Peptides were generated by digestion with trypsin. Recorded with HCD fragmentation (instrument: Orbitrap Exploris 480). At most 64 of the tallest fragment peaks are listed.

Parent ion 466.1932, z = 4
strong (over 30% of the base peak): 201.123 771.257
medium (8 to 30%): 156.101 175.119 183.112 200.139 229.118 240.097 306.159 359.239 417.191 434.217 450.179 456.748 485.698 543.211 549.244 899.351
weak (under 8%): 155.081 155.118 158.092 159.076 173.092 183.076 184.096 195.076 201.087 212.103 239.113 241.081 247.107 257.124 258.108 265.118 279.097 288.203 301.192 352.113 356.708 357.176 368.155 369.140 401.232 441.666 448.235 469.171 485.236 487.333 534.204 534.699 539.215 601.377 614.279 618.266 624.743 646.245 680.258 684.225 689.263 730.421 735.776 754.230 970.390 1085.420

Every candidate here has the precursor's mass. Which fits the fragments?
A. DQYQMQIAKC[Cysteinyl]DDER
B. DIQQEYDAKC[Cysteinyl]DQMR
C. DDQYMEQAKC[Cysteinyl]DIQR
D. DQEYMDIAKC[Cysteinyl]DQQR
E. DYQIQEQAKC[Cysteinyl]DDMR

It is B, DIQQEYDAKC[Cysteinyl]DQMR.

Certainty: probable, 90%
Fragment matches:
  158.092 y1-NH3
  175.119 y1
  200.139 internal-AK
  201.123 a2
  229.118 b2
  240.097 internal-QE-H2O
  257.124 internal-QQ
  258.108 internal-QE
  279.097 internal-YD
  306.159 y2
  357.176 b3
  417.191 y3-NH3
  434.217 y3
  441.666 y6-NH3²⁺
  450.179 y6²⁺
  485.236 b4
  485.698 y7²⁺
  534.204 y8-H2O²⁺
  534.699 y8-NH3²⁺
  543.211 y8²⁺
  549.244 y4
  614.279 b5
  624.743 y9²⁺
  680.258 y10-H2O²⁺
  689.263 y10²⁺
  754.230 y5-NH3
  771.257 y5
  899.351 y6
  970.390 y7
  1085.420 y8